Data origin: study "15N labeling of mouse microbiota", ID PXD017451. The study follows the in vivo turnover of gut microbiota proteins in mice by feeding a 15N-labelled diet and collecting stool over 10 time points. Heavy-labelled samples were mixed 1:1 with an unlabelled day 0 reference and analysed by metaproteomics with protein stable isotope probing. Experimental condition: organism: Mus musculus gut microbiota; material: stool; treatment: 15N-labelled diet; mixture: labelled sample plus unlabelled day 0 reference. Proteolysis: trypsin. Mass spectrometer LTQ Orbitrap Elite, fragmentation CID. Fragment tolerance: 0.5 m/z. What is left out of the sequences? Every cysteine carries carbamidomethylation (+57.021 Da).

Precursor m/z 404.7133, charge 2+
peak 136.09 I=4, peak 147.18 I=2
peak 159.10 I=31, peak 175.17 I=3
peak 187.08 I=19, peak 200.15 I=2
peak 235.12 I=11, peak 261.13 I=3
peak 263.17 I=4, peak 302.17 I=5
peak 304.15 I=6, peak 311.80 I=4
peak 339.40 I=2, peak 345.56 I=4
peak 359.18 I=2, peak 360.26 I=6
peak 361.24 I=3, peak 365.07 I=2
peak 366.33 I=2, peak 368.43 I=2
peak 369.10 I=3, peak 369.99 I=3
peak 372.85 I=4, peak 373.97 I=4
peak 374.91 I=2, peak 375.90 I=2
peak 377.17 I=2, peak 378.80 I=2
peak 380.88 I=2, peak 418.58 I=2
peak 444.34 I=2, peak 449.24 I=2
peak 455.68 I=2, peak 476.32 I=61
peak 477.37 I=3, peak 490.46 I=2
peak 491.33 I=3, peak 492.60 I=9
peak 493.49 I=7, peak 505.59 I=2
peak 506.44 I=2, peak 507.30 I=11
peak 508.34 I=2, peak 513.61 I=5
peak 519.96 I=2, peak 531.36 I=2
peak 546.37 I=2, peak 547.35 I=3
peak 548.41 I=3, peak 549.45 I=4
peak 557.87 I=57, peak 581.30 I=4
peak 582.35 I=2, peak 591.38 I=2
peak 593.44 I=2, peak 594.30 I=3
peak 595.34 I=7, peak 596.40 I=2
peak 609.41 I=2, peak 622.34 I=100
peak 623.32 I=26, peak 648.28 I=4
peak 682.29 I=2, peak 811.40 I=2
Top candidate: SVDFVNK (99%)
Modified residues: none
Elemental formula: C36H57N9O12
Calculated monoisotopic mass: 807.4127 Da
Mass error: -0.8 ppm
Matched intensity: 43%
Cleavages seen: 5 of 6
Residues whose order the peaks leave open: S1-V2
Annotated peaks: 147.18 is y1; 159.10 is a2; 187.08 is b2; 261.13 is y2; 302.17 is b3; 360.26 is y3; 449.24 is b4; 507.30 is y4; 508.34 is y4 iso1; 548.41 is b5; 622.34 is y5; 623.32 is y5 iso1